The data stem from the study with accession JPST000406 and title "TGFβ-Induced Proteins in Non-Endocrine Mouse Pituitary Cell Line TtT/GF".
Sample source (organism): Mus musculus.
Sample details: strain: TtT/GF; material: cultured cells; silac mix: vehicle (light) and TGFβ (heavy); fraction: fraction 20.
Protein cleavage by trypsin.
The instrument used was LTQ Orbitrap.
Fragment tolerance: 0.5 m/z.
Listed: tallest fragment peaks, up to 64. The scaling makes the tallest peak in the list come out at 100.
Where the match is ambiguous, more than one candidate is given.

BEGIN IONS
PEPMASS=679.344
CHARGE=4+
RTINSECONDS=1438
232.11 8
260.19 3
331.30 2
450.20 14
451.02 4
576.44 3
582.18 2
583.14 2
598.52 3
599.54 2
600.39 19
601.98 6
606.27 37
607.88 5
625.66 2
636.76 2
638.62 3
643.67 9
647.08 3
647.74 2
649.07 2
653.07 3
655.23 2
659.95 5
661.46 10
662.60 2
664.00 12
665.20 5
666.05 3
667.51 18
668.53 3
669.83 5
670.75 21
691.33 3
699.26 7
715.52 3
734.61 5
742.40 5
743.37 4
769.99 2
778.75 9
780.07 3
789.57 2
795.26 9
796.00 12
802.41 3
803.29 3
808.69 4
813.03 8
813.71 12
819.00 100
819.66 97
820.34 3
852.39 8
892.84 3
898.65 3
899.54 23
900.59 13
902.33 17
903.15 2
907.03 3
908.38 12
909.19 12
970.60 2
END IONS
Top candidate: C(+57.02)VAC(+57.02)EASK(+6.02)PTHK(+6.02)PHEAPSAFTVGSK(+6.02) (prob. 0.99)
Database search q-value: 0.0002
Precursor neutral mass: 2713.347 Da
Residues the ladder does not order: A3-K8, P9-E15, A19-K25
Explained peaks:
m/z 715.52: y7
m/z 802.41: y8
m/z 899.54: y9
m/z 450.20: y9++
m/z 970.60: y10
m/z 902.33: y17++
m/z 819.00: y23+++
m/z 852.39: y24+++
m/z 260.19: b2
m/z 908.38: b16++
m/z 606.27: b16+++
m/z 232.11: a2
m/z 667.51: y13++ or b18+++
m/z 900.59: y9 13C